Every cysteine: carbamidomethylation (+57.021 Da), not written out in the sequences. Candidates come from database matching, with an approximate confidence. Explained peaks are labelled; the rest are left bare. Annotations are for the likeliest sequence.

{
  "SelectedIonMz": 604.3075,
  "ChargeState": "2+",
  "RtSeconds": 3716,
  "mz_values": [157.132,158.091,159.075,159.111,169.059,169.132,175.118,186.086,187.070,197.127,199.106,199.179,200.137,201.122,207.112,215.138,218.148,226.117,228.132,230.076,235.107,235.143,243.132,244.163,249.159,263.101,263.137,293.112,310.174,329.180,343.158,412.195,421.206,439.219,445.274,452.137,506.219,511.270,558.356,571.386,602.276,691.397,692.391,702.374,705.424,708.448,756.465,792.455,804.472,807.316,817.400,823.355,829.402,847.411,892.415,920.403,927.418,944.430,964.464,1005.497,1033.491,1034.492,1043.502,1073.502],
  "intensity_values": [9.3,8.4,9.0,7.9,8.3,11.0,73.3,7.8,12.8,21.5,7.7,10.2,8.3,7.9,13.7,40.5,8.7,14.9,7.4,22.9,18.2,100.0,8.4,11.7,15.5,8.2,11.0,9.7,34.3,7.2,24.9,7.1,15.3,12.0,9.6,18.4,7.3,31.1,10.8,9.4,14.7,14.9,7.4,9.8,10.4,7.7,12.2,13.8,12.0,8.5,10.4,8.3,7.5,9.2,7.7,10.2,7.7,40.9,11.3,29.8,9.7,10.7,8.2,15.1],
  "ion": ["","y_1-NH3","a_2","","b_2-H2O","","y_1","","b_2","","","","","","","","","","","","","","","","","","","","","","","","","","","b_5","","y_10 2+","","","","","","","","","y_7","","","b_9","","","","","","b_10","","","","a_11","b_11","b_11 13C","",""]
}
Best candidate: GEAGDNIGALLR and a sodium ion in place of a proton (+21.982 Da), position not fixed by the fragments
Conf.: very low, 30%
Neutral mass: 1206.600 Da

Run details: The enzyme used for digestion was trypsin. These spectra were measured on Q Exactive.